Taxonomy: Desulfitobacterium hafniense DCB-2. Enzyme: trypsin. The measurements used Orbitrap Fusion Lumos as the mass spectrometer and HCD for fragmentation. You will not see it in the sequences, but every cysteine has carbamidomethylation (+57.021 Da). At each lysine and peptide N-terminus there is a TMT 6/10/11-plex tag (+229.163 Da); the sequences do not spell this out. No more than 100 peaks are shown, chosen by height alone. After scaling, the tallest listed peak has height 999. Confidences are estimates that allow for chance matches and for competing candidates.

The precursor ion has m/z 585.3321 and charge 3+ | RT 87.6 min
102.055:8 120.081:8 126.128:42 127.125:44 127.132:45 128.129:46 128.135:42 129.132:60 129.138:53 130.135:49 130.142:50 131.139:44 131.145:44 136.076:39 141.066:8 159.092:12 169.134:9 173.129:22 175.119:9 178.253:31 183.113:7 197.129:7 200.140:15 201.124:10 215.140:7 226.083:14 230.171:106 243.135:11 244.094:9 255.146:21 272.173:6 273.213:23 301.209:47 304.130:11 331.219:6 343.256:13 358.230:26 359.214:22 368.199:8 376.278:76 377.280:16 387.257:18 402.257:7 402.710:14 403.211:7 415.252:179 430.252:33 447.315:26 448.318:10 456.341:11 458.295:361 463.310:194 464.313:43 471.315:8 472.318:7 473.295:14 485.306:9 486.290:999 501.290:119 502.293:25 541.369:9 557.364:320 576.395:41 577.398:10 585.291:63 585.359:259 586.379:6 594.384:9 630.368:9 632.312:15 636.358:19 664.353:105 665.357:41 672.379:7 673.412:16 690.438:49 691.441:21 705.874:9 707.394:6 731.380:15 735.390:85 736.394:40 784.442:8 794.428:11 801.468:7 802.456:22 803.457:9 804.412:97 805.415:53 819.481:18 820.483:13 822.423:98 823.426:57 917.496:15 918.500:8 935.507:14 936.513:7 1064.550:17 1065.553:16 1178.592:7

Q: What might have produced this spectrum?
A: EAAYASLENLSK
Match confidence: 99%

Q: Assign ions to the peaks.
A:
- y1, 376.278
- y2, 463.310
- y3, 576.395
- y4, 690.438
- y5, 819.481
- b1, 359.214
- b2, 430.252
- b3, 501.290
- b4, 664.353
- b5, 735.390
- b6, 822.423
- b7, 935.507
- b8, 1064.550
- b9, 1178.592
- y4-NH3, 673.412
- y5-H2O, 801.468
- y5-NH3, 802.456
- b6-H2O, 804.412
- b7-H2O, 917.496
- a1, 331.219
- a2, 402.257
- a3, 473.295
- a4, 636.358
- a5, 707.394
- a6, 794.428
- immonium E, 102.055
- immonium Y, 136.076
- whole tag, 230.171
- reporter ion, 126.128
- reporter ion, 127.125
- reporter ion, 127.132
- reporter ion, 128.129
- reporter ion, 128.135
- reporter ion, 129.132
- reporter ion, 129.138
- reporter ion, 130.135
- reporter ion, 130.142
- reporter ion, 131.139
- reporter ion, 131.145
- y1 13C, 377.280
- y2 13C, 464.313
- b3 13C, 502.293
- y3 13C, 577.398
- b4 13C, 665.357
- y4 13C, 691.441
- b5 13C, 736.394
- y5-NH3 13C, 803.457
- b6-H2O 13C, 805.415
- y5 13C, 820.483
- b6 13C, 823.426
- b7-H2O 13C, 918.500
- b7 13C, 936.513
- b8 13C, 1065.553

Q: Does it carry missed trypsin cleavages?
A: None were missed.

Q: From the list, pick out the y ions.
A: y1, y2, y3, y4 and y5.

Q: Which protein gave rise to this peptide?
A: Metal dependent phosphohydrolase (Dhaf_3336, B8G2K4), residues 72 to 83.

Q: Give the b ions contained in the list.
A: b1, b2, b3, b4, b5, b6, b7, b8 and b9.